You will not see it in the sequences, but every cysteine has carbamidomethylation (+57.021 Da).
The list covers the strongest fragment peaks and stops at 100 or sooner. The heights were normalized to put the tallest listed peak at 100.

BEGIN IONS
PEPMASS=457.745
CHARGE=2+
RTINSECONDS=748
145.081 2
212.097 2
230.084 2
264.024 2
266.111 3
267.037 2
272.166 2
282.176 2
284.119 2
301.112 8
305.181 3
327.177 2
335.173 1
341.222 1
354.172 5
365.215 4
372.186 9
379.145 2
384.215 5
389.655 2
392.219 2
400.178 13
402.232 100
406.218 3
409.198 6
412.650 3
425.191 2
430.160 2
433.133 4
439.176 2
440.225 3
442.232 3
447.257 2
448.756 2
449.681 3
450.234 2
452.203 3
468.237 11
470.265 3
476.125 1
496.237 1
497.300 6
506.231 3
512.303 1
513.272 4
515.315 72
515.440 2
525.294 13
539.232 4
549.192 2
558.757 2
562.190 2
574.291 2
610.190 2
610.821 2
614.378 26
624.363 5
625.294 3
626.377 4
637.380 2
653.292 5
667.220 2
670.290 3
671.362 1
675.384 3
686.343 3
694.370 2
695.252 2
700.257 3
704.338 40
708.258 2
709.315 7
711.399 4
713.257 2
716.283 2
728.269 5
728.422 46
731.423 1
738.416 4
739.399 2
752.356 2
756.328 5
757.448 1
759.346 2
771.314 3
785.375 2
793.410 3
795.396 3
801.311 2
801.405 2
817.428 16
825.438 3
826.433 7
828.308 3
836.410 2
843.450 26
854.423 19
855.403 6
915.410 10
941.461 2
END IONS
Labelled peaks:
ion	m/z
b(3)	301.11
y(3)	305.18
a(4)	372.19
y(4)-H2O	384.22
b(4)	400.18
y(4)	402.23
b(5)-NH3	496.24
y(5)-H2O	497.30
b(5)	513.27
y(5)	515.32
y(6)	614.38
y(7)-NH3	711.40
y(7)	728.42
y(8)-H2O	825.44
y(8)-NH3	826.43
y(8)	843.45
Call: ADNVIPGTK
Confidence: 0.99
Modified residues: none
Molecular formula: C39H67N11O14
Cleavages seen: 6 of 8
Precursor neutral mass: 913.475 Da
Order not shown by the fragments: G7-K9

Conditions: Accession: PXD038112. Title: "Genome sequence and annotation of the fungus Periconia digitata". Organism(s): Periconia digitata. The sample: strain: Y3 (CNCM I-4278); material: mycelium. Enzymatic digestion was performed using trypsin. These spectra were measured on timsTOF Pro.